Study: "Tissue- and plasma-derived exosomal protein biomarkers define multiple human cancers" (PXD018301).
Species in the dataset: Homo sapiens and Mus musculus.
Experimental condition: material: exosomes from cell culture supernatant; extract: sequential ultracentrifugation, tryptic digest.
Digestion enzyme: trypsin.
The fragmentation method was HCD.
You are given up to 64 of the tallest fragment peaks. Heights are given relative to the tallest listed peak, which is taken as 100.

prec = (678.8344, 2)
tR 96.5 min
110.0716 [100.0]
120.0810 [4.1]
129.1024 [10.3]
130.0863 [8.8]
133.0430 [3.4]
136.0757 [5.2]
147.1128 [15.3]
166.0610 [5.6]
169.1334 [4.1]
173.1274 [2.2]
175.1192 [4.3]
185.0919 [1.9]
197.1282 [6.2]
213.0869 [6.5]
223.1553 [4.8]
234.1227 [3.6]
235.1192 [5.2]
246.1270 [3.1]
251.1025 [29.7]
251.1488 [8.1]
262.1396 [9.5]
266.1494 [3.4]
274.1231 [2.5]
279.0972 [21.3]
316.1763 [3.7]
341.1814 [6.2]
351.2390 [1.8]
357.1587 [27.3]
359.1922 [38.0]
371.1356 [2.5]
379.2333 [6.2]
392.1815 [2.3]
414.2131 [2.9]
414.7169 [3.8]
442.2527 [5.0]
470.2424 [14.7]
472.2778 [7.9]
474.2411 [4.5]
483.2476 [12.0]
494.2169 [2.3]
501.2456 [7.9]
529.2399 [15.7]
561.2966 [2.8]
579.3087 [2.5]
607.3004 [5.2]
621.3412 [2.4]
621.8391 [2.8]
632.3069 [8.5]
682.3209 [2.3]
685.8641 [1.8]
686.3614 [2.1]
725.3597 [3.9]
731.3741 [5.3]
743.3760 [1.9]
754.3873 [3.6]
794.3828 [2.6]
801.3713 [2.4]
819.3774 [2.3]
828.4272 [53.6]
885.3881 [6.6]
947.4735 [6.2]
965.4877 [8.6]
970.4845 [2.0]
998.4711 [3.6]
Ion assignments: 147.1128: y1+, 262.1396: y2+, 359.1922: y3+, 472.2778: y4+, 632.3069: y5+, 731.3741: y6+, 828.4272: y7+, 414.7169: y7++, 965.4877: y8+, 483.2476: y8++, 279.0972: b2+, 392.1815: b3+, 529.2399: b4+, 725.3597: b6+, 885.3881: b7+, 998.4711: b8+, 129.1024: y1-H2O+, 130.0863: y1-NH3+, 341.1814: y3-H2O+, 947.4735: y8-H2O+, 474.2411: y8-H2O++, 251.1025: a2+, 501.2456: a4+, 970.4845: a8+, 169.1334: int(PV-CO), 185.0919: int(PD-CO), 197.1282: int(PV), 213.0869: int(PD), 223.1553: int(IH-CO), 235.1192: int(HP), 246.1270: int(C(cam)L-CO), 251.1488: int(IH), 274.1231: int(C(cam)L), 357.1587: int(PVC(cam)), 414.2131: int(YIH), 470.2424: int(PVC(cam)L), 494.2169: int(HPVC(cam)), 682.3209: int(PVC(cam)LPD), 110.0716: immonium H, 133.0430: immonium C(cam), 136.0757: immonium Y
Candidates, best first:
- DYIHPVC(cam)LPDK, probability 99%
PTMs: carbamidomethylation on C7
Matched intensity: 87%
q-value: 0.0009
Observed mass: 1355.654 Da
Peptide ends: one end was not made by the enzyme
Order taken from the database: D1-Y2